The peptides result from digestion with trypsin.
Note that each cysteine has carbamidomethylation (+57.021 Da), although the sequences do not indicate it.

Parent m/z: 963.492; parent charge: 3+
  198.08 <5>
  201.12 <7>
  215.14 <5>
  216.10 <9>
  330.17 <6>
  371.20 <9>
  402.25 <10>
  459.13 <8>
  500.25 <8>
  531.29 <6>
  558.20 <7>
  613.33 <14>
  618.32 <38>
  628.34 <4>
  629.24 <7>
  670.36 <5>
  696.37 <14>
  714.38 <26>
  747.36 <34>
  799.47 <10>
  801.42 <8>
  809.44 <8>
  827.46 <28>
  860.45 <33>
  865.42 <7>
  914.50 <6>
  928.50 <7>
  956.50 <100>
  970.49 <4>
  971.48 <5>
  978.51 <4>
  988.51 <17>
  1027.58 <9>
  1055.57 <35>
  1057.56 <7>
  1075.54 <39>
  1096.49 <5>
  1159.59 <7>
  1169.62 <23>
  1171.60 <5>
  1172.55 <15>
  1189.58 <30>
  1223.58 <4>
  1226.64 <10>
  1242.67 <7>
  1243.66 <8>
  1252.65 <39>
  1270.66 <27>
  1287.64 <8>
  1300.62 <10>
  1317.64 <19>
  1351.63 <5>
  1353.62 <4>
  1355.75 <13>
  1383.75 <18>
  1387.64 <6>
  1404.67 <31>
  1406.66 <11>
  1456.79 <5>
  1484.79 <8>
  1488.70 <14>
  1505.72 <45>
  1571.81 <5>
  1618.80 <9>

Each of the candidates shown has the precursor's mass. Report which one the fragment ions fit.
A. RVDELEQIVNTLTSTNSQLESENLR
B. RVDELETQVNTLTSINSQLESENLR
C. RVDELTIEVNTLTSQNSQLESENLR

It's C: RVDELTIEVNTLTSQNSQLESENLR. How many b and y ions match? 11 for A, 12 for B and 23 for C.

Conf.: near certain, 99%
Fragment assignments:
| m/z | ion |
|---|---|
| 402.25 | y3 |
| 531.29 | y4 |
| 618.32 | y5 |
| 747.36 | y6 |
| 860.45 | y7 |
| 988.51 | y8 |
| 1075.54 | y9 |
| 1189.58 | y10 |
| 1317.64 | y11 |
| 1404.67 | y12 |
| 1505.72 | y13 |
| 1618.80 | y14 |
| 371.20 | b3 |
| 500.25 | b4 |
| 613.33 | b5 |
| 714.38 | b6 |
| 827.46 | b7 |
| 956.50 | b8 |
| 1055.57 | b9 |
| 1169.62 | b10 |
| 1270.66 | b11 |
| 1383.75 | b12 |
| 1484.79 | b13 |
| 970.49 | y8-H2O |
| 971.48 | y8-NH3 |
| 1172.55 | y10-NH3 |
| 1300.62 | y11-NH3 |
| 1387.64 | y12-NH3 |
| 1488.70 | y13-NH3 |
| 696.37 | b6-H2O |
| 809.44 | b7-H2O |
| 1252.65 | b11-H2O |
| 799.47 | a7 |
| 928.50 | a8 |
| 1027.58 | a9 |
| 1242.67 | a11 |
| 1355.75 | a12 |
| 215.14 | internal LT |
| 216.10 | internal NT |